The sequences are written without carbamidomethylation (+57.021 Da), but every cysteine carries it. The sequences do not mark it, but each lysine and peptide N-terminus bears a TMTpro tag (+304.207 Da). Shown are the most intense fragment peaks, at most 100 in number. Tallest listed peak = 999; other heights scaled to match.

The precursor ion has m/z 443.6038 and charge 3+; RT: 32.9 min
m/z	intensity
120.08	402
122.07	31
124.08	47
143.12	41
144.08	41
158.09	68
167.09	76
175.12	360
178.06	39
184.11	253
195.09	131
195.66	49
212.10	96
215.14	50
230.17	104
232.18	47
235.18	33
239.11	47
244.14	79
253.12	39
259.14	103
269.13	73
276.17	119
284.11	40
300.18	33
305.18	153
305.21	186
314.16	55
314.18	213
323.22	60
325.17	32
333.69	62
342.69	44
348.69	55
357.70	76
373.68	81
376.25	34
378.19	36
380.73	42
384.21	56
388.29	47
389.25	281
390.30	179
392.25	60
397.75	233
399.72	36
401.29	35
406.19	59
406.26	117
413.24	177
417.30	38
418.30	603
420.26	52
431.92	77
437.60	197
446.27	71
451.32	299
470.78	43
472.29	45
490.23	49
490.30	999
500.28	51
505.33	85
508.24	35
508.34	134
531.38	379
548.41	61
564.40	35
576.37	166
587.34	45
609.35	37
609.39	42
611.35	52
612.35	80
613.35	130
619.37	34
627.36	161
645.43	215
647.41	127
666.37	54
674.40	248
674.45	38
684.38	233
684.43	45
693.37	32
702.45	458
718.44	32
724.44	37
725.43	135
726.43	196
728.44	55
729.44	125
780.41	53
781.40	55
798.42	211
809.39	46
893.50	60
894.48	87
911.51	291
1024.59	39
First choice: ILNGHTLTR (near certain, 99%)
Modifications: only the fixed ones
Molecular formula: C52[13C]7H102N16[15N]2O16
Monoisotopic mass: 1327.7897 Da
Intensity explained: 55%
Cleavages seen: 8 of 8
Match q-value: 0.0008
Protein's organism: Mus musculus
Order not shown by the fragments: none
Peak assignments: y(4) at 490.30 | b(1) at 418.30 | b(4) at 702.45 | b(2) at 531.38 | y(1) at 175.12 | y(8) at 911.51 | y(3) at 389.25 | y(6) at 684.38 | b(3) at 645.43 | y(5)++ at 314.18 | y(7) at 798.42 | parent-H2O+++ at 437.60 | tag ion at 305.21 | a(1) at 390.30 | y(5) at 627.36 | y(5)-H2O++ at 305.18 | internal GH at 195.09 | y(2) at 276.17 | y(2)-NH3 at 259.14 | y(8)-NH3 at 894.48 | internal GH-CO at 167.09 | y(1)-NH3 at 158.09 | y(6)-H2O++ at 333.69 | y(8)-H2O at 893.50 | y(7)-NH3 at 781.40 | y(6)-H2O at 666.37 | y(7)-H2O at 780.41 | b(5)++ at 420.26 | internal TL at 215.14 | internal HT at 239.11 | y(4)-H2O at 472.29 | b(4)-H2O at 684.43 | y(6)++ at 342.69 | b(6)++ at 470.78 | a(4) at 674.45 | y(5)-H2O at 609.35 | y(7)++ at 399.72

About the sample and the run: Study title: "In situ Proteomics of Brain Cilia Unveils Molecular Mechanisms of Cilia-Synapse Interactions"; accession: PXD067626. The sample was sourced from Mus musculus. Recorded for this sample: extract: streptavidin-enriched biotinylated proteins; fraction: fraction 9. Proteins were cut into peptides with trypsin. Fragment ions were generated by HCD.